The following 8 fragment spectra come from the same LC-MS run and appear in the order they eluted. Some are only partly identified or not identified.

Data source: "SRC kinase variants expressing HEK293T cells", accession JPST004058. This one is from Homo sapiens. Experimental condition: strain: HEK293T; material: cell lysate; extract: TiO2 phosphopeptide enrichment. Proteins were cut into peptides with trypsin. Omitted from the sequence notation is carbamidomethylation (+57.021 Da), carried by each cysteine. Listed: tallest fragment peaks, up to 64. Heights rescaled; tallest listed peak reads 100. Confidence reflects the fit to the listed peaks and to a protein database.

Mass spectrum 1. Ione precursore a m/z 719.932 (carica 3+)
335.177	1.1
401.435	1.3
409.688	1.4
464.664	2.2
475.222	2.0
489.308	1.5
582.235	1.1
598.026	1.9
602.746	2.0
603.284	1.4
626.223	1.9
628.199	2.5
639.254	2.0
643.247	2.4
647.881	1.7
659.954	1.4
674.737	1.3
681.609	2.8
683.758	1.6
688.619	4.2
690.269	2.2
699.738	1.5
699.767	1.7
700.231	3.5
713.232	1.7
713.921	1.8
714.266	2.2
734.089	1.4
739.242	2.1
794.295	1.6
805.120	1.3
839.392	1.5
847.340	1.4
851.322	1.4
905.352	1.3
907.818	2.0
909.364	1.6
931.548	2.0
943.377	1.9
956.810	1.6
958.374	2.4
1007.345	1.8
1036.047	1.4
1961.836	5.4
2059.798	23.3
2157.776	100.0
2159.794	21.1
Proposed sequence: unidentified

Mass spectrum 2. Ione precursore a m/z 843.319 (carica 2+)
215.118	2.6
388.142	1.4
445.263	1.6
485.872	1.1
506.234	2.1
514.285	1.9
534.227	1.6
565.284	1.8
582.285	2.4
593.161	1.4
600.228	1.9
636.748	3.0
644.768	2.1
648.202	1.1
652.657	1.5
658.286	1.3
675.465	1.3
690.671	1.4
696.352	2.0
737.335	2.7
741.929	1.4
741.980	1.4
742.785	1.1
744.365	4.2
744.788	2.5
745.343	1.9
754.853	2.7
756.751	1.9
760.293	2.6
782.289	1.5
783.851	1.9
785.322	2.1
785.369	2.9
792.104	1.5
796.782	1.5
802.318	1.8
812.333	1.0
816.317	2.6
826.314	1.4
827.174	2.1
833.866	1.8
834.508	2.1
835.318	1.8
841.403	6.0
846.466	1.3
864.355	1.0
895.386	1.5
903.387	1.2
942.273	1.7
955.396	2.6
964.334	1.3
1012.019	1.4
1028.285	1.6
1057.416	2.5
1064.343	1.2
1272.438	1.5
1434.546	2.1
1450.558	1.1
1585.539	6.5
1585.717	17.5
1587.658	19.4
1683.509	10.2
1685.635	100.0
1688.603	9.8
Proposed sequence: unassigned

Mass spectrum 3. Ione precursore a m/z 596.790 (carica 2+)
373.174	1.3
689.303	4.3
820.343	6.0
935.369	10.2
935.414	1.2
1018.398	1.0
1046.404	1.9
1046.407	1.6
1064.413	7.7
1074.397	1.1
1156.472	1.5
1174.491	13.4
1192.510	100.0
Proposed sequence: unknown

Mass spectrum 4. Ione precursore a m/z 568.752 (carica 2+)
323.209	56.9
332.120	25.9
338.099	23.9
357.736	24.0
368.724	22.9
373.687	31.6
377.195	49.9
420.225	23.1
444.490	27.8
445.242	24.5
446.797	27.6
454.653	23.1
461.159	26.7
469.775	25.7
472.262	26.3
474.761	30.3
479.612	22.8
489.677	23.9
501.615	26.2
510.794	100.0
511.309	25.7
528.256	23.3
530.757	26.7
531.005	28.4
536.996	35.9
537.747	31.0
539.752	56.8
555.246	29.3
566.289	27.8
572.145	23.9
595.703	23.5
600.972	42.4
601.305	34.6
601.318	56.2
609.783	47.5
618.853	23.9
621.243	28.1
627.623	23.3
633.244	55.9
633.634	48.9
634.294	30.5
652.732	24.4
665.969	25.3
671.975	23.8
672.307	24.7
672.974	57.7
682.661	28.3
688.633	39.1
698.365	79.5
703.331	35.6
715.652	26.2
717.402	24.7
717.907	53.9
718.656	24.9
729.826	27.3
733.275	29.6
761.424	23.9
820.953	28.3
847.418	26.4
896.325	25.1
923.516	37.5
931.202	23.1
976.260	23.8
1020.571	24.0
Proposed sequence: unassigned

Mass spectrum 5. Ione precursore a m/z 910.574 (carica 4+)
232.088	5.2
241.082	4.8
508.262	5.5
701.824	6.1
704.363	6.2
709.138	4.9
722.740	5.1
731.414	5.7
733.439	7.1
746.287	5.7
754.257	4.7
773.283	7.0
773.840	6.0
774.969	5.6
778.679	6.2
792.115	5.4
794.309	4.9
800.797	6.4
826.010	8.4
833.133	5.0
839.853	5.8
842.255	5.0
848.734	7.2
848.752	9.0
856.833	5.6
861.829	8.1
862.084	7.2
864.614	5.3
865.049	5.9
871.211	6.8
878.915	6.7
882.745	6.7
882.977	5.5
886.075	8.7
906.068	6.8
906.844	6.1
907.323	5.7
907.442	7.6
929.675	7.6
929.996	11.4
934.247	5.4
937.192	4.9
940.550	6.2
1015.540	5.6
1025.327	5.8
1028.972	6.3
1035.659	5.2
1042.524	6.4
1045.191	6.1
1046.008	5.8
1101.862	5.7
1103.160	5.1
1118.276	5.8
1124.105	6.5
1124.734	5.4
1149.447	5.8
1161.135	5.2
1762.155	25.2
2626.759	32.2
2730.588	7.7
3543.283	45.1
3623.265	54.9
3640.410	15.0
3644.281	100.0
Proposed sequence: unknown

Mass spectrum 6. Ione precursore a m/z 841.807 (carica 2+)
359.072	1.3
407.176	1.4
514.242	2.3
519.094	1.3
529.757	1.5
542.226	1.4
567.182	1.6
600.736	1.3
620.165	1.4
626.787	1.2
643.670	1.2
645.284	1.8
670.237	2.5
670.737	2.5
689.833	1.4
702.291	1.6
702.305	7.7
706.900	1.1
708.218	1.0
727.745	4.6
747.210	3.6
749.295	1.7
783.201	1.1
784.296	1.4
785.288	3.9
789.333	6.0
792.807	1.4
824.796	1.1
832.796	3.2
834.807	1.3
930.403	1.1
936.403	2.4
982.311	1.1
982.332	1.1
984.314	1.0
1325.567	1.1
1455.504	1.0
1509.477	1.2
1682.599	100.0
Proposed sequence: no peptide assigned

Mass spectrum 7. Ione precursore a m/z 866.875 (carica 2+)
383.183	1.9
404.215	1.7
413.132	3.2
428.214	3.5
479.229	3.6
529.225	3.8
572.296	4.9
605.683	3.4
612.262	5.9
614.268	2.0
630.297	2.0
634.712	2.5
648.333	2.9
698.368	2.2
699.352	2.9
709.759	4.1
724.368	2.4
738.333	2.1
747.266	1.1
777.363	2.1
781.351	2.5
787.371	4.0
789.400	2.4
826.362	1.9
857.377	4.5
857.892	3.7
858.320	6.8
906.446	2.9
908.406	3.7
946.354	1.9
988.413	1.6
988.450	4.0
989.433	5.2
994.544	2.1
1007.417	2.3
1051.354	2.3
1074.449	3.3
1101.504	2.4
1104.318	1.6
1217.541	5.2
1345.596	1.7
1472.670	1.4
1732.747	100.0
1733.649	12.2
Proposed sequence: no confident match

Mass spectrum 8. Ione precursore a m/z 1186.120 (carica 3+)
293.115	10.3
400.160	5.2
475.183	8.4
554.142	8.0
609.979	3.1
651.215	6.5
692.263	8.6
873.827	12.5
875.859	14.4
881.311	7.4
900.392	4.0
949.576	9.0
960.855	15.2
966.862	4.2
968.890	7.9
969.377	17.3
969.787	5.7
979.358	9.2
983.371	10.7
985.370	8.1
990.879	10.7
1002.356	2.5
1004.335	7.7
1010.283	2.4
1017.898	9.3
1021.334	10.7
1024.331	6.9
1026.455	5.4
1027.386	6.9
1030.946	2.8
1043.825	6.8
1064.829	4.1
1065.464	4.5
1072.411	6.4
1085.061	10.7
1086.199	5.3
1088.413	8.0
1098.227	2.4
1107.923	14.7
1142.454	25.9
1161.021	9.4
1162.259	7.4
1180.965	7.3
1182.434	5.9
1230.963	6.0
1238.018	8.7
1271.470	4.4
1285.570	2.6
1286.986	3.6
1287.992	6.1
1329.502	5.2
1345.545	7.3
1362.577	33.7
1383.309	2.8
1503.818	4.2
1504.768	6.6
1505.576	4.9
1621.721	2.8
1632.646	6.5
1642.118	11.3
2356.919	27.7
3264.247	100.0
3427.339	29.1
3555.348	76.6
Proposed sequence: no reliable match